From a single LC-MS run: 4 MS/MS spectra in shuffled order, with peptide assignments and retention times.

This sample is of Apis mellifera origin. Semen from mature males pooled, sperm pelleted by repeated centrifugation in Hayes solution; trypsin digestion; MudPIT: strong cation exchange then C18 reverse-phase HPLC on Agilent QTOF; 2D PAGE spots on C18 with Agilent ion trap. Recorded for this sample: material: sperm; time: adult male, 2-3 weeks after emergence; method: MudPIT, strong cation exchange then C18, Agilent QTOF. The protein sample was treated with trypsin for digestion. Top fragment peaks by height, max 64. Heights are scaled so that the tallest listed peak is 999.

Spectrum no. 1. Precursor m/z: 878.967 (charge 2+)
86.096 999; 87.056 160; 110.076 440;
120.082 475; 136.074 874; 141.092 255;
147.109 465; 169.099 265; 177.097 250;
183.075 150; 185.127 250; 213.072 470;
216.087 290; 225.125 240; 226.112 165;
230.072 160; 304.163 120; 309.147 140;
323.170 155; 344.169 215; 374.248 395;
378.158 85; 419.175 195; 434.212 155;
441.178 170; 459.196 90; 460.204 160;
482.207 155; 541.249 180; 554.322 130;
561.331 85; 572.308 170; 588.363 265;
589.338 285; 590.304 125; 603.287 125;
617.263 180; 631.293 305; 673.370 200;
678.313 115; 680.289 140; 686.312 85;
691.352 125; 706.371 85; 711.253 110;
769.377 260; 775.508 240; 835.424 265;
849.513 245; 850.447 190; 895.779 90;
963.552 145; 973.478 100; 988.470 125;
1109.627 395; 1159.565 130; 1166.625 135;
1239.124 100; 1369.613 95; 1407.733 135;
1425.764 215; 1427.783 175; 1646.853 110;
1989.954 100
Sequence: APYSQTFINFLTNIK, very high
Assigned peaks:
86.096 999 (imm L/I); 87.056 160 (imm N); 110.076 440 (none);
120.082 475 (imm F); 136.074 874 (imm Y); 141.092 255 (none);
147.109 465 (y(1)); 169.099 265 (b(2)); 177.097 250 (none);
183.075 150 (none); 185.127 250 (none); 213.072 470 (none);
216.087 290 (none); 225.125 240 (none); 226.112 165 (none);
230.072 160 (none); 304.163 120 (a(3)); 309.147 140 (none);
323.170 155 (none); 344.169 215 (none); 374.248 395 (y(3));
378.158 85 (none); 419.175 195 (b(4)); 434.212 155 (none);
441.178 170 (none); 459.196 90 (none); 460.204 160 (none);
482.207 155 (none); 541.249 180 (none); 554.322 130 (none);
561.331 85 (none); 572.308 170 (none); 588.363 265 (y(5));
589.338 285 (none); 590.304 125 (none); 603.287 125 (none);
617.263 180 (none); 631.293 305 (b(6)-NH3); 673.370 200 (none);
678.313 115 (none); 680.289 140 (none); 686.312 85 (none);
691.352 125 (none); 706.371 85 (none); 711.253 110 (none);
769.377 260 (none); 775.508 240 (none); 835.424 265 (none);
849.513 245 (y(7)); 850.447 190 (none); 895.779 90 (none);
963.552 145 (none); 973.478 100 (none); 988.470 125 (none);
1109.627 395 (y(9)); 1159.565 130 (none); 1166.625 135 (none);
1239.124 100 (none); 1369.613 95 (none); 1407.733 135 (y(12)-H2O);
1425.764 215 (y(12)); 1427.783 175 (none); 1646.853 110 (none);
1989.954 100 (none)
Retention time: 31.8 min

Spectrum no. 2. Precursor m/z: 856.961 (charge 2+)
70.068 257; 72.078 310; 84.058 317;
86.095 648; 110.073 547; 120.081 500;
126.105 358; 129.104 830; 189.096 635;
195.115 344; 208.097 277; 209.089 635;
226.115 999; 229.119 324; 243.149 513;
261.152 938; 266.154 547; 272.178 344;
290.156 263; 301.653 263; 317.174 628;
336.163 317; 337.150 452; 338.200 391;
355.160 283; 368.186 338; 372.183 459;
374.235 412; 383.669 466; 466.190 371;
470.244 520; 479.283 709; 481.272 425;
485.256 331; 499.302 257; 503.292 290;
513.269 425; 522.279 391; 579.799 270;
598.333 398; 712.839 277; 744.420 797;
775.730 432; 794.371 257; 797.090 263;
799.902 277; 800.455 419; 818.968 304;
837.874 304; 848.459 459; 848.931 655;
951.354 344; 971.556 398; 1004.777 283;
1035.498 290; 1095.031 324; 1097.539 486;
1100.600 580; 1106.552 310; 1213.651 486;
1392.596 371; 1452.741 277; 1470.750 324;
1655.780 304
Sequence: NKEQLENILQEIGGK, very high
Assigned peaks:
70.068 257 (none); 72.078 310 (none); 84.058 317 (none);
86.095 648 (imm L/I); 110.073 547 (none); 120.081 500 (none);
126.105 358 (none); 129.104 830 (y(1)-H2O); 189.096 635 (none);
195.115 344 (none); 208.097 277 (none); 209.089 635 (none);
226.115 999 (b(2)-NH3); 229.119 324 (none); 243.149 513 (b(2));
261.152 938 (y(3)); 266.154 547 (none); 272.178 344 (none);
290.156 263 (none); 301.653 263 (none); 317.174 628 (none);
336.163 317 (none); 337.150 452 (none); 338.200 391 (none);
355.160 283 (b(3)-NH3); 368.186 338 (none); 372.183 459 (b(3));
374.235 412 (y(4)); 383.669 466 (none); 466.190 371 (none);
470.244 520 (none); 479.283 709 (none); 481.272 425 (none);
485.256 331 (b(8)^2); 499.302 257 (none); 503.292 290 (y(5));
513.269 425 (none); 522.279 391 (none); 579.799 270 (none);
598.333 398 (y(11)-H2O^2); 712.839 277 (none); 744.420 797 (y(7));
775.730 432 (none); 794.371 257 (none); 797.090 263 (none);
799.902 277 (y(14)^2); 800.455 419 (none); 818.968 304 (none);
837.874 304 (none); 848.459 459 (prec-NH3^2); 848.931 655 (none);
951.354 344 (none); 971.556 398 (y(9)); 1004.777 283 (none);
1035.498 290 (none); 1095.031 324 (none); 1097.539 486 (none);
1100.600 580 (y(10)); 1106.552 310 (none); 1213.651 486 (y(11));
1392.596 371 (none); 1452.741 277 (b(12)); 1470.750 324 (y(13));
1655.780 304 (none)
Retention time: 22.5 min

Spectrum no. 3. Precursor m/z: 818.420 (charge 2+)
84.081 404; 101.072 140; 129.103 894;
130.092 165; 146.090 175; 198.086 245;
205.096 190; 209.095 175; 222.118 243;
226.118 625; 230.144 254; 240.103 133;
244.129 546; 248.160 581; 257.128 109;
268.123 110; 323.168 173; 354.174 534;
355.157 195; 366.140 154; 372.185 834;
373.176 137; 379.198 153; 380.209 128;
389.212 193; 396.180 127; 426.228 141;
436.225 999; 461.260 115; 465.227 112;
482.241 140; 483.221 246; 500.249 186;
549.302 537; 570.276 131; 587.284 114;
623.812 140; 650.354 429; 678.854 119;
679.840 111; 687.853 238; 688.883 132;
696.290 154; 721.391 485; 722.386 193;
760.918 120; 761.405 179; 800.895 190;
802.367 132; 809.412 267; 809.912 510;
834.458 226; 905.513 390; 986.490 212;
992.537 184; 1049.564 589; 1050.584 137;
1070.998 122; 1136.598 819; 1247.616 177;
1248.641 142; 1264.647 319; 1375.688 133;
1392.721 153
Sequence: DKQQSGSALATLGMTK, very high
Assigned peaks:
84.081 404 (imm K-NH3); 101.072 140 (imm Q); 129.103 894 (y(1)-H2O);
130.092 165 (none); 146.090 175 (none); 198.086 245 (none);
205.096 190 (none); 209.095 175 (none); 222.118 243 (none);
226.118 625 (b(2)-H2O); 230.144 254 (y(2)-H2O); 240.103 133 (none);
244.129 546 (b(2)); 248.160 581 (y(2)); 257.128 109 (int. QQ);
268.123 110 (none); 323.168 173 (none); 354.174 534 (b(3)-H2O);
355.157 195 (b(3)-NH3); 366.140 154 (none); 372.185 834 (b(3));
373.176 137 (none); 379.198 153 (y(3)); 380.209 128 (none);
389.212 193 (none); 396.180 127 (none); 426.228 141 (none);
436.225 999 (y(4)); 461.260 115 (none); 465.227 112 (none);
482.241 140 (b(4)-H2O); 483.221 246 (b(4)-NH3); 500.249 186 (b(4));
549.302 537 (y(5)); 570.276 131 (none); 587.284 114 (b(5));
623.812 140 (y(13)-H2O^2); 650.354 429 (y(6)); 678.854 119 (none);
679.840 111 (none); 687.853 238 (y(14)-H2O^2); 688.883 132 (none);
696.290 154 (none); 721.391 485 (y(7)); 722.386 193 (y(7) M+1);
760.918 120 (y(15)^2); 761.405 179 (none); 800.895 190 (none);
802.367 132 (b(8)); 809.412 267 (prec-H2O^2); 809.912 510 (prec-NH3^2);
834.458 226 (y(8)); 905.513 390 (y(9)); 986.490 212 (b(10));
992.537 184 (y(10)); 1049.564 589 (y(11)); 1050.584 137 (y(11) M+1);
1070.998 122 (none); 1136.598 819 (y(12)); 1247.616 177 (y(13)-NH3);
1248.641 142 (none); 1264.647 319 (y(13)); 1375.688 133 (y(14)-NH3);
1392.721 153 (y(14))
Retention time: 12.5 min

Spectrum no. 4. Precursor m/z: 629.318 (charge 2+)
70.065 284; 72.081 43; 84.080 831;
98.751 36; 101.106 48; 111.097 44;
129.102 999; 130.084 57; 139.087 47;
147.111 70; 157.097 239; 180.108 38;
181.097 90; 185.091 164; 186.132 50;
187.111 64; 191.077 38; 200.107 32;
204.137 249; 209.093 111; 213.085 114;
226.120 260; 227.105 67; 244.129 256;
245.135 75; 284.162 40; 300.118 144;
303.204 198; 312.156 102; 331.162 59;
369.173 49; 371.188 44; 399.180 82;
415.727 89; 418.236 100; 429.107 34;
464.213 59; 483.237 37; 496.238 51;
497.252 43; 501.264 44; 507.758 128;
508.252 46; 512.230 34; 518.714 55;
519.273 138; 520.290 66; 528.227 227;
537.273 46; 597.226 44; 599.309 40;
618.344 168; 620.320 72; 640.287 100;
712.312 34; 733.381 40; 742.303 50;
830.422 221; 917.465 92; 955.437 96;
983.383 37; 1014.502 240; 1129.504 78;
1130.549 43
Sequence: KDPSPDVTDVGK, very high
Assigned peaks:
70.065 284 (imm P); 72.081 43 (imm V); 84.080 831 (imm K-NH3);
98.751 36 (none); 101.106 48 (a(1)); 111.097 44 (none);
129.102 999 (y(1)-H2O); 130.084 57 (y(1)-NH3); 139.087 47 (none);
147.111 70 (y(1)); 157.097 239 (int. VG); 180.108 38 (none);
181.097 90 (none); 185.091 164 (int. PS); 186.132 50 (none);
187.111 64 (y(2)-NH3); 191.077 38 (none); 200.107 32 (none);
204.137 249 (y(2)); 209.093 111 (none); 213.085 114 (int. DP);
226.120 260 (b(2)-H2O); 227.105 67 (b(2)-NH3); 244.129 256 (b(2));
245.135 75 (b(2) M+1); 284.162 40 (none); 300.118 144 (int. DPS);
303.204 198 (y(3)); 312.156 102 (int. PDV); 331.162 59 (none);
369.173 49 (none); 371.188 44 (none); 399.180 82 (int. SPDV);
415.727 89 (y(8)^2); 418.236 100 (y(4)); 429.107 34 (none);
464.213 59 (none); 483.237 37 (none); 496.238 51 (int. PSPDV);
497.252 43 (none); 501.264 44 (y(5)-H2O); 507.758 128 (y(10)^2);
508.252 46 (b(5)-NH3); 512.230 34 (none); 518.714 55 (none);
519.273 138 (y(5)); 520.290 66 (none); 528.227 227 (int. PDVTD);
537.273 46 (none); 597.226 44 (none); 599.309 40 (none);
618.344 168 (y(6)); 620.320 72 (prec-H2O^2); 640.287 100 (b(6));
712.312 34 (none); 733.381 40 (y(7)); 742.303 50 (none);
830.422 221 (y(8)); 917.465 92 (y(9)); 955.437 96 (b(9));
983.383 37 (none); 1014.502 240 (y(10)); 1129.504 78 (y(11));
1130.549 43 (none)
Retention time: 7.6 min